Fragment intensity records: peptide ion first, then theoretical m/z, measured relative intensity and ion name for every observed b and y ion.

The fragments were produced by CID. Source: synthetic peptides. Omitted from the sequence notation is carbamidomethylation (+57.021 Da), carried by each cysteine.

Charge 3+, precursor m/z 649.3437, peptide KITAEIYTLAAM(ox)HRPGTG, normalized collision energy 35
242.19 / 20 b2, 312.66 / 20 y6++, 331.16 / 50 y4, 386.18 / 20 y7++, 414.27 / 10 b4,
421.70 / 30 y8++, 457.22 / 30 y9++, 460.76 / 20 b8++, 487.26 / 70 y5, 513.76 / 20 y10++,
517.30 / 20 b9++, 543.31 / 20 b5, 552.82 / 30 b10++, 564.28 / 30 y11++, 588.34 / 20 b11++,
624.32 / 200 y6, 656.40 / 10 b6, 702.36 / 30 y13++, 730.38 / 30 b13++, 766.88 / 50 y14++,
771.36 / 70 y7, 802.40 / 130 y15++, 808.43 / 160 b14++, 819.46 / 20 b7, 842.39 / 80 y8,
852.92 / 999 y16++, 856.96 / 10 b15++, 885.47 / 20 b16++, 909.46 / 659 y17++, 913.43 / 60 y9,
920.51 / 30 b8, 1026.51 / 20 y10, 1033.59 / 20 b9, 1104.63 / 20 b10, 1127.56 / 20 y11

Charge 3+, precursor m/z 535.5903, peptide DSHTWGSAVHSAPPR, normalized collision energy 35
332.68 / 541 y6++, 340.13 / 125 b3, 369.22 / 333 y3, 421.68 / 42 b8++, 440.26 / 250 y4,
441.17 / 333 b4, 461.25 / 83 y9++, 471.21 / 42 b9++, 489.76 / 583 y10++, 527.29 / 999 y5,
583.25 / 916 b11++, 618.77 / 208 b12++, 627.25 / 83 b5, 633.32 / 999 y12++, 664.35 / 291 y6,
667.30 / 42 b13++, 701.85 / 125 y13++, 715.83 / 42 b14++, 842.34 / 125 b8, 941.41 / 291 b9

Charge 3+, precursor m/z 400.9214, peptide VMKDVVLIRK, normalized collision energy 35
147.11 / 110 y1, 208.65 / 30 y3++, 231.12 / 70 b2, 265.19 / 190 y4++, 287.16 / 30 b5++,
303.21 / 80 y2, 314.73 / 190 y5++, 336.69 / 90 b6++, 359.21 / 20 b3, 364.26 / 210 y6++,
393.23 / 20 b7++, 416.30 / 390 y3, 421.78 / 130 y7++, 474.24 / 140 b4, 485.82 / 899 y8++,
527.83 / 90 b9++, 529.38 / 699 y4, 551.34 / 999 y9++, 573.31 / 250 b5, 628.45 / 50 y5,
672.37 / 200 b6, 727.52 / 30 y6, 785.46 / 20 b7, 842.55 / 50 y7

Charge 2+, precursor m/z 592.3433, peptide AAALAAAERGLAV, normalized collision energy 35
189.12 / 60 y2, 327.20 / 20 b4, 359.23 / 20 y4, 398.24 / 30 b5, 429.25 / 10 y9++,
441.74 / 40 b10++, 469.28 / 40 b6, 485.79 / 10 y10++, 498.29 / 340 b11++, 515.33 / 30 y5,
521.31 / 20 y11++, 533.80 / 999 b12++, 540.31 / 40 b7, 556.82 / 20 y12++, 644.37 / 40 y6,
669.36 / 30 b8, 715.41 / 50 y7, 786.45 / 50 y8, 825.46 / 90 b9, 857.48 / 30 y9,
882.48 / 70 b10, 995.56 / 330 b11, 1066.60 / 30 b12

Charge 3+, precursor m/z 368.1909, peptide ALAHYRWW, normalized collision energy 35
185.13 / 100 b2, 205.10 / 20 y1, 424.20 / 20 y5++, 449.74 / 20 b7++, 459.72 / 999 y6++,
516.26 / 240 y7++, 710.34 / 20 y4

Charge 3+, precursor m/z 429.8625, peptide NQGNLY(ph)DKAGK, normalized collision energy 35
202.14 / 10 y4++, 243.11 / 100 b2, 259.65 / 20 y5++, 275.17 / 10 y3, 381.17 / 60 y6++,
403.27 / 20 y4, 437.71 / 60 y7++, 494.73 / 60 y8++, 518.29 / 30 y5, 523.24 / 999 y9++,
527.26 / 20 b5, 587.27 / 30 y10++, 761.32 / 20 y6

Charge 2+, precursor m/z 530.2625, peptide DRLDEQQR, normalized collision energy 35
175.12 / 50 y1, 272.14 / 60 b2, 303.18 / 10 y2, 315.15 / 10 b5++, 338.16 / 10 y5++,
379.18 / 30 b6++, 385.22 / 60 b3, 394.70 / 10 y6++, 431.24 / 80 y3, 443.21 / 30 b7++,
472.75 / 999 y7++, 500.25 / 350 b4, 560.28 / 370 y4, 629.29 / 120 b5, 675.31 / 80 y5,
757.35 / 60 b6, 788.39 / 170 y6, 885.41 / 90 b7

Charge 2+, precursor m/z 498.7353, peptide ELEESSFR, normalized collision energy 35
175.12 / 410 y1, 243.13 / 130 b2, 248.63 / 30 y4++, 322.19 / 559 y2, 372.18 / 60 b3,
377.67 / 320 y6++, 409.22 / 929 y3, 434.21 / 60 y7++, 588.25 / 40 b5, 625.29 / 999 y5,
754.34 / 659 y6, 822.35 / 30 b7, 867.42 / 20 y7